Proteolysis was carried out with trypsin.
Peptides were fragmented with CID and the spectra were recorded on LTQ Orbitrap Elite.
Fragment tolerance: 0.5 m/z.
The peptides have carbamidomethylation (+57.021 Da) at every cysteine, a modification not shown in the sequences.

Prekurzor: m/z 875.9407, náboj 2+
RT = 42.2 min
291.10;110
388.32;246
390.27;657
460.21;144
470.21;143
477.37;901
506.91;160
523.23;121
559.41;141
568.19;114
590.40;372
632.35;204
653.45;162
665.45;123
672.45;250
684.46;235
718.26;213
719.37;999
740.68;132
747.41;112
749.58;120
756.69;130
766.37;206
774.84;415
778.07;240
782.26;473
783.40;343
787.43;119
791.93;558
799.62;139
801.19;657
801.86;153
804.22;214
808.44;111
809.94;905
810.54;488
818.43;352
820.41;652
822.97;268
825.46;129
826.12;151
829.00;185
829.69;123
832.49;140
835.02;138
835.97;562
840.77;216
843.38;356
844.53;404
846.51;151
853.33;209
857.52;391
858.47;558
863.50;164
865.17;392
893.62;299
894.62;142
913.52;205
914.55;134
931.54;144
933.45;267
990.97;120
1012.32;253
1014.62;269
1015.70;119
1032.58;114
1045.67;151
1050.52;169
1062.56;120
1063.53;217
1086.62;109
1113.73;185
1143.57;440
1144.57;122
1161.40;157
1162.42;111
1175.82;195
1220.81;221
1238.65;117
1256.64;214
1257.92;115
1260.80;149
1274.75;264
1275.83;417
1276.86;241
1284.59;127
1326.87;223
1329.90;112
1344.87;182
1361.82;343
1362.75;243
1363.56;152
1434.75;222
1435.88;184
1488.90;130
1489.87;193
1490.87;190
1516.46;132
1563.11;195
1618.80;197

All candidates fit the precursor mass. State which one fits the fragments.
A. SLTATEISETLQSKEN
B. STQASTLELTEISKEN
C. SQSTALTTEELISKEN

Answer B: STQASTLELTEISKEN. How many b and y ions match? 9 for A, 25 for B and 12 for C.

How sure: 99%
Identified fragments: 719.37 y6, 809.94 b15++, 477.37 y4, 390.27 y3, 820.41 y7, 782.26 y14++, 1143.57 b11-H2O, 590.40 y5, 818.43 b8, 1361.82 b13, 1014.62 b10-H2O, 933.45 y8, 1274.75 b12, 672.45 b7-NH3, 388.32 b4, 1362.75 b13 13C, 1434.75 y13, 1256.64 b12-H2O, 913.52 b9-H2O, 1618.80 b15, 1175.82 y10, 1489.87 b14, 1490.87 b14 13C, 1435.88 y13 13C, 931.54 b9, 460.21 y4-NH3, 559.41 b6-NH3, 832.49 y15++, 1062.56 y9, 1015.70 b10-H2O 13C, 1032.58 b10